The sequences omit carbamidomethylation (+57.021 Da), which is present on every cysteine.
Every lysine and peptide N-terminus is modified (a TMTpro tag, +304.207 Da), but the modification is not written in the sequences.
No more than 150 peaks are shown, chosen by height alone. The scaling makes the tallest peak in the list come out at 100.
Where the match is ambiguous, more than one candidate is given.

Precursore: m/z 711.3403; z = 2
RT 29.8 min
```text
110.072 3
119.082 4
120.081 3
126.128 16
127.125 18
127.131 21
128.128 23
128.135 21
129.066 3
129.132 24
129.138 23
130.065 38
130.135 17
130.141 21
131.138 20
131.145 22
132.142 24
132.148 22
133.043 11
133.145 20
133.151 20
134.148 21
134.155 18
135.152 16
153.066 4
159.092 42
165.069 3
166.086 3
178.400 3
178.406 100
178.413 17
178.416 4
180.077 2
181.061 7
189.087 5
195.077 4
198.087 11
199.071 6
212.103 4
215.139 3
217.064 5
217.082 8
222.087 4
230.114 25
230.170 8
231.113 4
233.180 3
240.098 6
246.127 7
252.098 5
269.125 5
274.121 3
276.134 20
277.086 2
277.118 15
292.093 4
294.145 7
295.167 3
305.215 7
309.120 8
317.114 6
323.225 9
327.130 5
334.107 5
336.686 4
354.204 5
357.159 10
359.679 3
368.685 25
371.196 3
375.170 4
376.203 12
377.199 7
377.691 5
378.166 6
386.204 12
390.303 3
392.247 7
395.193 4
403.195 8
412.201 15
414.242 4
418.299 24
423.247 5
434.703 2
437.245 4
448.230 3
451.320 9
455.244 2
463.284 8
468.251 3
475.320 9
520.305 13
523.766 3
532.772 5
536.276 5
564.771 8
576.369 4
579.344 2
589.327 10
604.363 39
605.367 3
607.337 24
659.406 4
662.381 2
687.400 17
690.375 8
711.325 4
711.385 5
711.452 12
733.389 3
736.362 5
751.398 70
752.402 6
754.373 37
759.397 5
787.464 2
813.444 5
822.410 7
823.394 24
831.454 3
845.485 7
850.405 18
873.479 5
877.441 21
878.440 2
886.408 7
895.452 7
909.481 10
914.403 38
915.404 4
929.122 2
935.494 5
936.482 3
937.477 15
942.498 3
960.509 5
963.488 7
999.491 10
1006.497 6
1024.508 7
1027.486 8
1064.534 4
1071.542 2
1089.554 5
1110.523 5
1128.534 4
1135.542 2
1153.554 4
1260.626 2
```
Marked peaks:
166.086	y1
294.145	y2
395.193	y3
392.247	b1
463.284	b2
520.305	b3
607.337	b4
754.373	b5
914.403	b6
1027.486	b7
1128.534	b8
276.134	y2-18
277.118	y2-17
378.166	y3-17
589.327	b4-18
690.375	b5-64
736.362	b5-18
850.405	b6-64
963.488	b7-64
1064.534	b8-64
1110.523	b8-18
579.344	a4
886.408	a6
999.491	a7
120.081	Imm-F
133.043	Imm-C(cam)
305.215	cleaved tag
126.128	reporter ion
127.125	reporter ion
127.131	reporter ion
128.128	reporter ion
128.135	reporter ion
129.132	reporter ion
129.138	reporter ion
130.135	reporter ion
130.141	reporter ion
131.138	reporter ion
131.145	reporter ion
132.142	reporter ion
132.148	reporter ion
133.145	reporter ion
133.151	reporter ion
134.148	reporter ion
134.155	reporter ion
135.152	reporter ion
915.404	b6 isotope
Hits:
1) SAGSM[Oxidation]CITQF (0.99)
Modified residues: oxidation on M5
Elemental formula: C53[13C]7H97N13[15N]2O20S2
Precursor mass error: +0.6 ppm
Bonds covered: 9 of 9
Precursor neutral mass: 1420.666 Da
Termini: one end was not made by the enzyme

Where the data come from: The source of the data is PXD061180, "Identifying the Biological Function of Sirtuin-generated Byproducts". Sample source (organism): Homo sapiens. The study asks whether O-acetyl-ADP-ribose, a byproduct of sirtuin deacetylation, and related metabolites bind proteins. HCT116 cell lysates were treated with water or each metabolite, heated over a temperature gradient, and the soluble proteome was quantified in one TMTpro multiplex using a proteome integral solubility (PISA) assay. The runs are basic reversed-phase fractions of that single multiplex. Experimental condition: strain: HCT116; material: cell lysate; extract: soluble fraction after 48-58 °C heat gradient; multiplexed treatments: water control, O-acetyl-ADP-ribose, ADP-ribose, nicotinamide, NAD, AMP (1 mM each). Digest: trypsin. Data were collected with HCD fragmentation on Orbitrap Fusion Lumos.